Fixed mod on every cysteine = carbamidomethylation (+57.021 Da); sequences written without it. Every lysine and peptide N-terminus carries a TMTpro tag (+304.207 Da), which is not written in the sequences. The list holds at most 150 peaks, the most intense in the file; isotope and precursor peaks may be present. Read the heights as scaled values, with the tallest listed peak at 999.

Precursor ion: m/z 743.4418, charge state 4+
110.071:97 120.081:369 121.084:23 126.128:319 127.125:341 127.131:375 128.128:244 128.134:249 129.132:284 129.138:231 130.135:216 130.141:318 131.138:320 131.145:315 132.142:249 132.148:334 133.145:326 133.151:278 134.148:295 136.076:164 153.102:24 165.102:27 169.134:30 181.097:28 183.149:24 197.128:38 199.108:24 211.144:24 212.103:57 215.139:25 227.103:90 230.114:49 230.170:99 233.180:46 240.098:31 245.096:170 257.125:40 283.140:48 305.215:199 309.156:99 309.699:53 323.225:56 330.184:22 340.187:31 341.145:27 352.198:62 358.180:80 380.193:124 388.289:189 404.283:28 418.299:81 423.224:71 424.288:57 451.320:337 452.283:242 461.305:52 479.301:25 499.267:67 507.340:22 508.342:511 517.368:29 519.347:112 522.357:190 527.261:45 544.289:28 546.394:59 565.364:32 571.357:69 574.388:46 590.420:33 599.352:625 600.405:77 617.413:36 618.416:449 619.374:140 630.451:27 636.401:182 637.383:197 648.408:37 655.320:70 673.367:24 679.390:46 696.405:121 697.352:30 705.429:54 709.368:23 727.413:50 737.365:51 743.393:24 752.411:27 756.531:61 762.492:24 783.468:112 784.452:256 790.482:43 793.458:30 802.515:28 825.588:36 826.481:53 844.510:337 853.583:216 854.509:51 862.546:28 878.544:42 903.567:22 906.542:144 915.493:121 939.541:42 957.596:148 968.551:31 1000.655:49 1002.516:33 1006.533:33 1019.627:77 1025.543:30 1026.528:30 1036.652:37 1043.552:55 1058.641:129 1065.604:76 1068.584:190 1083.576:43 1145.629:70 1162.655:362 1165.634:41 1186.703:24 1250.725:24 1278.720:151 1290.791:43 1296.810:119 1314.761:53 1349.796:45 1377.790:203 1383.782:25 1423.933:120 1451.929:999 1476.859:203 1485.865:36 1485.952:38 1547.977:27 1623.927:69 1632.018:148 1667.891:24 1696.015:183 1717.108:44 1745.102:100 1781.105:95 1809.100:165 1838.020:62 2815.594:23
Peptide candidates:
  FFPPILKPM[Oxidation]LPPNAFQGK (high)
Mods: oxidation on M9
Theoretical neutral mass: 2969.7387 Da
Matched intensity: 65%
From protein: 2,4-dienoyl-CoA reductase [(3E)-enoyl-CoA-producing], mitochondrial (Decr1, Q64591)
Protein positions: 43-60
Organism: Rattus norvegicus
Observed mass: 2969.738 Da
What each peak is:
| m/z | ion |
|---|---|
| 120.08 | immonium F |
| 121.08 | immonium F iso1 |
| 126.13 | reporter |
| 127.13 | reporter |
| 127.13 | reporter |
| 128.13 | reporter |
| 128.13 | reporter |
| 129.13 | reporter |
| 129.14 | reporter |
| 130.14 | reporter |
| 130.14 | reporter |
| 131.14 | reporter |
| 131.15 | reporter |
| 132.14 | reporter |
| 132.15 | reporter |
| 133.15 | reporter |
| 133.15 | reporter |
| 134.15 | reporter |
| 183.15 | internal PI-CO |
| 211.14 | internal PI |
| 212.10 | internal PN |
| 245.10 | internal PM[Oxidation] |
| 283.14 | internal PNA |
| 305.22 | whole tag |
| 309.16 | internal PPN |
| 358.18 | internal PM[Oxidation]L |
| 380.19 | internal PPNA |
| 424.29 | a1 |
| 451.32 | y1 |
| 452.28 | b1 |
| 508.34 | y2 |
| 527.26 | internal PPNAF |
| 546.39 | internal LK |
| 571.36 | a2 |
| 599.35 | b2 |
| 619.37 | y3-NH3 |
| 636.40 | y3 |
| 655.32 | internal PPNAFQ |
| 696.41 | b3 |
| 756.53 | internal PILK |
| 783.47 | y4 |
| 790.48 | internal LKPM[Oxidation] |
| 793.46 | b4 |
| 853.58 | internal PPILK |
| 854.51 | y5 |
| 878.54 | a5 |
| 906.54 | b5 |
| 968.55 | y6 |
| 1019.63 | b6 |
| 1065.60 | y7 |
| 1145.63 | y8-NH3 |
| 1162.66 | y8 |
| 1186.70 | y16 2+ |
| 1423.93 | a7 |
| 1451.93 | b7 |
| 1632.02 | b9-CH4SO |
| 1696.02 | b9 |
| 1745.10 | b10-CH4SO |
| 1781.11 | a10 |
| 1809.10 | b10 |

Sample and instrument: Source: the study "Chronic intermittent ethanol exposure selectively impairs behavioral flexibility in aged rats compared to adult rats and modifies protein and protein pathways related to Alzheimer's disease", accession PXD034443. The sample is from Rattus norvegicus. Recorded for this sample: material: hippocampus; time: young adult (8 weeks old at start); tmt mix: ethanol gavage and water gavage rats; fraction: 11. Peptides were produced with trypsin as the protease. Instrument = Q Exactive HF.